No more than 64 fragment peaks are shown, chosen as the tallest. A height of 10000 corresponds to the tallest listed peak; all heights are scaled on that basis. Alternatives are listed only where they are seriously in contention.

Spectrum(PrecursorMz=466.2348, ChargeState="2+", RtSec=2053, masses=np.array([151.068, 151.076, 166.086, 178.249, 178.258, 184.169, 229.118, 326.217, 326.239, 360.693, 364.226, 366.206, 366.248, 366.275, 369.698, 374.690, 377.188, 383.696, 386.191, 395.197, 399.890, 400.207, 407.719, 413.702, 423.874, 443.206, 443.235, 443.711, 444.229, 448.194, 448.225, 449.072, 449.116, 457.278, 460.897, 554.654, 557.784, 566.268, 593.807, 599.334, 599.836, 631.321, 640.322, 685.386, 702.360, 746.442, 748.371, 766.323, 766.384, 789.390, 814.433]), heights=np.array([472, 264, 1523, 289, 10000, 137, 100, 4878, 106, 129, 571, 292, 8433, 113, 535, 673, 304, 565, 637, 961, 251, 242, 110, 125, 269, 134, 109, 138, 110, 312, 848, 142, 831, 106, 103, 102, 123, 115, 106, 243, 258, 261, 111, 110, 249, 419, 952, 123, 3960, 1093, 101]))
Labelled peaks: 766.384 is b8; 166.086 is y1; 789.390 is y7; 395.197 is y7++; 748.371 is b8-H2O; 374.690 is b8-H2O++; 386.191 is y7-H2O++; 383.696 is b8++; 366.206 is y3; 631.321 is y5; 702.360 is y6; 566.268 is b6
Proposed peptide: AASAQHSLF, 0.99
Modified residues: none
Backbone bonds with an ion: 5 of 8
Protein match: Zinc finger protein ZIC 1 (ZIC1, Q15915)
Position in protein: 113-121
Taxon: Homo sapiens
Order taken from the database: Q5-H6, S7-L8

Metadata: The analysed material came from Homo sapiens. Experimental condition: material: brain tumor tissue; clinical group: medulloblastoma; extract: HLA class I immunoprecipitation (W6/32). Enzyme: none (no digestion step). Instrument and fragmentation method: Orbitrap Fusion Lumos, CID.